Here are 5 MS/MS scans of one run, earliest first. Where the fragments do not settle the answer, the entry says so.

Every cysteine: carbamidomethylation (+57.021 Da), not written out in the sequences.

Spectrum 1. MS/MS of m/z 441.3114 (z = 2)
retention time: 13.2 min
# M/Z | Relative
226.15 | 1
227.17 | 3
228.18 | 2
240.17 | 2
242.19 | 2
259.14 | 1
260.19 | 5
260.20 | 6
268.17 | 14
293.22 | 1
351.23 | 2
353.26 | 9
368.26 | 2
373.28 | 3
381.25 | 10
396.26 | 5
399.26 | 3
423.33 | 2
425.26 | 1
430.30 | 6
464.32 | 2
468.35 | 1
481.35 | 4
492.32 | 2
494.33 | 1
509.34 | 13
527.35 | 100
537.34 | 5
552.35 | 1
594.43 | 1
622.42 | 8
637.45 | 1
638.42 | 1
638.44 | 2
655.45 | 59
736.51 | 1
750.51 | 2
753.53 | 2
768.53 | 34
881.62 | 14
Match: ILKPGILK
Probability correct: 0.98
Ion assignments: 226.15 (internal KP) | 227.17 (b2) | 242.19 (y2-H2O) | 260.20 (y2) | 268.17 (internal PGI) | 368.26 (b7++) | 373.28 (y3) | 381.25 (internal PGIL) | 396.26 (internal LKPG) | 430.30 (y4) | 481.35 (a5) | 492.32 (b5-NH3) | 509.34 (b5) | 527.35 (y5) | 594.43 (a6) | 622.42 (b6) | 638.42 (y6-NH3) | 655.45 (y6) | 768.53 (y7) | 881.62 (prec)

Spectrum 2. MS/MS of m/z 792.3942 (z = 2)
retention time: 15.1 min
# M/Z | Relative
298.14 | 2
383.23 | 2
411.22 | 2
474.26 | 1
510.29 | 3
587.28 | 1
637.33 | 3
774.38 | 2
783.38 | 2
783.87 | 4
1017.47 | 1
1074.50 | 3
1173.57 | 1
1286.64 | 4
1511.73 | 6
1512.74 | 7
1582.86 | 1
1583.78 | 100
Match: unknown

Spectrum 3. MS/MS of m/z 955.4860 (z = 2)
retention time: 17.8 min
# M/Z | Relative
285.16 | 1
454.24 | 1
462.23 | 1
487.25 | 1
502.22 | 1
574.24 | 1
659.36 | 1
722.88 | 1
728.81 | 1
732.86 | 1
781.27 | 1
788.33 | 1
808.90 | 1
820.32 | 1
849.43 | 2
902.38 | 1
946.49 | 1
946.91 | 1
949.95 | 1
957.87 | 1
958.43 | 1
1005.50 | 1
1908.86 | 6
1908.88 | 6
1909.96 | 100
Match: no confident match

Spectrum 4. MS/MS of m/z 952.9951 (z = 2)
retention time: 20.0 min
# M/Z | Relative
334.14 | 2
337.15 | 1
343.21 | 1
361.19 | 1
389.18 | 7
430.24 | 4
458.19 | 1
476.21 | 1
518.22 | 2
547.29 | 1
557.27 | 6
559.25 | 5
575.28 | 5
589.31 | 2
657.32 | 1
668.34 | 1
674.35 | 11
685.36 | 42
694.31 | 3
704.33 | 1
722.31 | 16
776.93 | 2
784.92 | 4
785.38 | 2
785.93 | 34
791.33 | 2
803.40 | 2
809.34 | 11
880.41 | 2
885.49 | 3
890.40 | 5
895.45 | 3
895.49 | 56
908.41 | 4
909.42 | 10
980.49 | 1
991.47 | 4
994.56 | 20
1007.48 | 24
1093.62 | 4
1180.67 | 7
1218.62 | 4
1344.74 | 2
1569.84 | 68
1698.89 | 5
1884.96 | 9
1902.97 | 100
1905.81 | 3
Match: unidentified
Some peaks fit a peptide that may have been co-isolated: GFEPQYSVVPIPGTSPAR (2+, m/z 951.49): 343.21 (y3) | 559.25 (b5) | 685.36 (y7) | 722.31 (b6) | 809.34 (b7) | 895.49 (y9) | 994.56 (y10) | 1007.48 (b9) | 1180.67 (y12)

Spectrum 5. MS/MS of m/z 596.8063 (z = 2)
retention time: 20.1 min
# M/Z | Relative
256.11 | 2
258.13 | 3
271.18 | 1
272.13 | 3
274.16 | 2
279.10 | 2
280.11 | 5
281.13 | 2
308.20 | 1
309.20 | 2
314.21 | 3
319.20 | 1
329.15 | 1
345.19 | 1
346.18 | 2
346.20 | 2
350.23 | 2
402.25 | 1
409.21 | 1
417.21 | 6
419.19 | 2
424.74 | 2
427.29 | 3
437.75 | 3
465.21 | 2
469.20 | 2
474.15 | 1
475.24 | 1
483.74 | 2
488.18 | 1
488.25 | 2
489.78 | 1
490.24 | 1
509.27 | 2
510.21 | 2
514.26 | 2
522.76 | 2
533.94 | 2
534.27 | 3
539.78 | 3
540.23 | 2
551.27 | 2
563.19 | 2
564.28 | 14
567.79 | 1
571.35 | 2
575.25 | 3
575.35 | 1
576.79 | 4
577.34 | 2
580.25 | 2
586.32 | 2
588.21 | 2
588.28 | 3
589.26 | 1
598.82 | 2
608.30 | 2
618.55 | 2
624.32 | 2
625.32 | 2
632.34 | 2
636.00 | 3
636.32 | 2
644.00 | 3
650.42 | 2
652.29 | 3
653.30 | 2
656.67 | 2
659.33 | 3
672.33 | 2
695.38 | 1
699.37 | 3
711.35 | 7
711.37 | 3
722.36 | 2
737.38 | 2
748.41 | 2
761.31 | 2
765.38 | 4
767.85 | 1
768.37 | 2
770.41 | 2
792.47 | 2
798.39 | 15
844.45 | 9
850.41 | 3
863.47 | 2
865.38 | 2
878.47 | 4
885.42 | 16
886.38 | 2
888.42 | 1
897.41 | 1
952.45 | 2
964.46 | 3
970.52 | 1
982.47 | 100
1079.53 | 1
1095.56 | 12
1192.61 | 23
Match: no peptide assigned

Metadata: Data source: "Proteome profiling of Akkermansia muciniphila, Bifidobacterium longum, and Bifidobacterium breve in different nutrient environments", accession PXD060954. Sampled organism(s): Akkermansia muciniphila ATCC BAA-835. The study asks how glycans shape growth and protein expression of Akkermansia muciniphila, Bifidobacterium breve and Bifidobacterium longum in monoculture and pairwise co-culture. Cultures were grown anaerobically for 24 h in BHI base medium alone or with glucose + N-acetylglucosamine, mucin or arabinoxylan, with three biological replicates each, and analysed by label-free proteomics. Experimental condition: strain: ATCC BAA-835; treatment: monoculture; medium: BHI base medium; material: cell pellet; time: 24 h. The digestion used trypsin. Measurements were performed with timsTOF Pro as the instrument.